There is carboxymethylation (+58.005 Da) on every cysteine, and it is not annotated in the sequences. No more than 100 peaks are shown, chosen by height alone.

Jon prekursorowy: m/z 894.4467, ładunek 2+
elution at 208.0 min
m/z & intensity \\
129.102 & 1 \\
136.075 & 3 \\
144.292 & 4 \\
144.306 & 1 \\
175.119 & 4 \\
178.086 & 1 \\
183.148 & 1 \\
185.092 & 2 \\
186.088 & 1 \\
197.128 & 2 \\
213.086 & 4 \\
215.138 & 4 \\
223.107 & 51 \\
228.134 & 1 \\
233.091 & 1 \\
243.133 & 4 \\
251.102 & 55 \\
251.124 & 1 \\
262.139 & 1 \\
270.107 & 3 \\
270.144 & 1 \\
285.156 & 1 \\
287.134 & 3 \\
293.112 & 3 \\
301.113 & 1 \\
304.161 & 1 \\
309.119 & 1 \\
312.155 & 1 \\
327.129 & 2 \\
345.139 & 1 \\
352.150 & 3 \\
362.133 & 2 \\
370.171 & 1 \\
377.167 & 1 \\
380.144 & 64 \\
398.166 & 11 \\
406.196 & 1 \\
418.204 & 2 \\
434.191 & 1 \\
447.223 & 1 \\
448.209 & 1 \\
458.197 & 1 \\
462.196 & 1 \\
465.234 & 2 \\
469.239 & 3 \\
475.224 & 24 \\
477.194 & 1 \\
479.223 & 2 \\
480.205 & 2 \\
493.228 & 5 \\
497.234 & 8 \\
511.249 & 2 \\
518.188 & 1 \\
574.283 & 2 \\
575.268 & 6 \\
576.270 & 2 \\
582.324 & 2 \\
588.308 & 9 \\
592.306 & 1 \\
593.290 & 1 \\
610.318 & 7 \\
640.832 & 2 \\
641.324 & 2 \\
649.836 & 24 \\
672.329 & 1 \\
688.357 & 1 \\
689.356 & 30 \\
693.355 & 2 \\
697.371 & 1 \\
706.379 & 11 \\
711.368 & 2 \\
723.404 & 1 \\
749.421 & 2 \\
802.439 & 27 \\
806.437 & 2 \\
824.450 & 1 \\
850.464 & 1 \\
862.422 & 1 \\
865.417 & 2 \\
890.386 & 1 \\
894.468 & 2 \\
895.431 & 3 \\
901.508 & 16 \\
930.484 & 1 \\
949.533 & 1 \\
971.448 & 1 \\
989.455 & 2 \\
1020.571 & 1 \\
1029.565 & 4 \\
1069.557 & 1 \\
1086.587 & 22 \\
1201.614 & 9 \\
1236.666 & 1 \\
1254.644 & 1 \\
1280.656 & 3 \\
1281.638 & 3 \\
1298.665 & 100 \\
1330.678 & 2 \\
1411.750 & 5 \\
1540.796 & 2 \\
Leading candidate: not identified
Observed mass: 1786.879 Da

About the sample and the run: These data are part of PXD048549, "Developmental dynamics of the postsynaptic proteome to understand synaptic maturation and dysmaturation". Organisms in this study: Callithrix jacchus and Mus musculus. The protease used was trypsin. For these measurements the instrument was Q Exactive HF-X and fragmentation was done by HCD.